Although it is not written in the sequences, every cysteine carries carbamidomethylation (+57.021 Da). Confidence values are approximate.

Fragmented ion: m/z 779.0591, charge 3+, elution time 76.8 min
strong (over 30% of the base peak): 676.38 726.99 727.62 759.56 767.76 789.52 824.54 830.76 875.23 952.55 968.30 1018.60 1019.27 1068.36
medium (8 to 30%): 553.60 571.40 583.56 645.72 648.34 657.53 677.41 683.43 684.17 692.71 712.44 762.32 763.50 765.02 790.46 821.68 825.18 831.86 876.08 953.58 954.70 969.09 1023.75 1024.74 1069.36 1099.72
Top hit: LREPM[+15.9949]PELTGATAYLN[+0.9840]GEVTR - 0.75
Peak annotations: y(6) (676.38), b(13)-H2O^2 (683.43), b(13)^2 (692.71), a(6) (712.44), b(14)-H2O^2 (765.02), y(7) (789.52), y(7)+i (790.46), b(15)-H2O^2 (821.68), b(15)^2 (830.76), y(8) (952.55), y(8)+i (953.58), y(9) (1023.75)

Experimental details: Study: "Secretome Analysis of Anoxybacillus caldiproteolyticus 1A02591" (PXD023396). In terms of species, the sample is from Thermaerobacillus caldiproteolyticus. Digest: trypsin. The spectra come from LTQ Orbitrap Elite, and fragmentation was by CID. The fragment scans are low resolution (about ±0.5 m/z).